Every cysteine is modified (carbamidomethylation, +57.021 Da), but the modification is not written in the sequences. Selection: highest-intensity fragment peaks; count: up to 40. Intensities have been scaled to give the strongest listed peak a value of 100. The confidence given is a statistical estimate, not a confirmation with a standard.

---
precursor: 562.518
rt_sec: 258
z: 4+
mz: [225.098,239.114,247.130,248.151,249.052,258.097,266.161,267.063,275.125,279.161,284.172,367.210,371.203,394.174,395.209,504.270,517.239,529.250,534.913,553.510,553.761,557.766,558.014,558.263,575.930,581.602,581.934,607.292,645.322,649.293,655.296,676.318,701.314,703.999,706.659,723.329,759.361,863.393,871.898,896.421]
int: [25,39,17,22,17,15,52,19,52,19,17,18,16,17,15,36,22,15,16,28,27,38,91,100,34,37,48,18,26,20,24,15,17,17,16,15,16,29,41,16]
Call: HKTHPSNHHHHHNHHSHK with an M+1 precursor
Est. probability: 90%
Not ruled out: n/a
Mods: none; Elemental formula: C95H132N42O24; Intensity explained: 69%; Bond coverage: 9 of 17; Observed mass: 2246.043 Da (M+1 peak); Order taken from the database: H1-K2, P5-H10, H17-K18
Peak identities: precursor-NH3^4+ M+1 (558.263); precursor-NH3^4+ (558.014); b2 (266.161); internal HH (275.125); y14^3+ M+1 (581.934); y14^2+ (871.898); internal TH (239.114); precursor-H2O^4+ (557.766); y14^3+ (581.602); b4 (504.270); y14-NH3^2+ (863.393); y5 (645.322); internal HS (225.098); y8^2+ (517.239); b2-H2O (248.151); b3 (367.210); b10^2+ (607.292); y2 (284.172); internal HH-CO (247.130); y7 (896.421); y3 (371.203); y6 (759.361)

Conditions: The sample was taken from Homo sapiens. Proteins were subjected to digestion with trypsin. Peptides were fragmented with HCD.